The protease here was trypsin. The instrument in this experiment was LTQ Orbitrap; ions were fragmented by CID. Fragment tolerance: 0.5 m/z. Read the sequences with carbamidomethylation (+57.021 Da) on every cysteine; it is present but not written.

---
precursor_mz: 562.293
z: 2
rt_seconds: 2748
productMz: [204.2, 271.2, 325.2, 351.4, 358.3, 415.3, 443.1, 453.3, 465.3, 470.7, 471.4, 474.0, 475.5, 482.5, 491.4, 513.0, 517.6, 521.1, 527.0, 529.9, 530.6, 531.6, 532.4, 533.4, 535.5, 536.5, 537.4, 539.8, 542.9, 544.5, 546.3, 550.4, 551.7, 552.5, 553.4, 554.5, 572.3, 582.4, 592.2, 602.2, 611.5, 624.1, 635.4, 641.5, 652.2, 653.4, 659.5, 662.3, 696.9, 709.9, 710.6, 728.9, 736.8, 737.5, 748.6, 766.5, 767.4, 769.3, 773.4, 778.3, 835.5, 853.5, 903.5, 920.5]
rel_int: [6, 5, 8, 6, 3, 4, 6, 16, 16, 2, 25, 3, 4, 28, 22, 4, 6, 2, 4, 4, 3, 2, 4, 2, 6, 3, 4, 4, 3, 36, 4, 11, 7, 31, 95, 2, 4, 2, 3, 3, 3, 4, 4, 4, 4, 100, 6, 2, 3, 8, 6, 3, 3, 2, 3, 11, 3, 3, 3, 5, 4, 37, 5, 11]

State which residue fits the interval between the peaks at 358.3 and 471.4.
For a gap of 113.1, the match is leucine or isoleucine (L/I), with residue mass 113.1.

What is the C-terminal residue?
The residue is lysine (K).

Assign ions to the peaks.
204.2: y2; 271.2: b3; 351.4: y3; 358.3: b4; 453.3: b5-H2O; 465.3: y4; 471.4: b5; 482.5: y9-H2O^2+; 491.4: y9^2+; 552.5: y5; 553.4: precursor-H2O^2+; 572.3: b6; 635.4: y6-H2O; 653.4: y6; 659.5: b7; 766.5: y7; 767.4: y7 isotope; 773.4: b8; 835.5: y8-H2O; 853.5: y8; 903.5: b9-NH3; 920.5: b9

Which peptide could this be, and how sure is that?
AAQSLTSNFGK
Probability correct: 99%

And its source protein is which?
Transporter substrate-binding domain-containing protein (GFL91_13610, A0A4R0BWZ2, Rhizobium leguminosarum), residues 144 to 154 (shared; other genes: 1).

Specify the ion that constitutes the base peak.
What appears at m/z 653.4 is y6, namely the last 6 residues (TSNFGK), charge 1+.

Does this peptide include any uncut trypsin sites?
No site was missed.

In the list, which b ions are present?
b3, b4, b5, b6, b7, b8 and b9.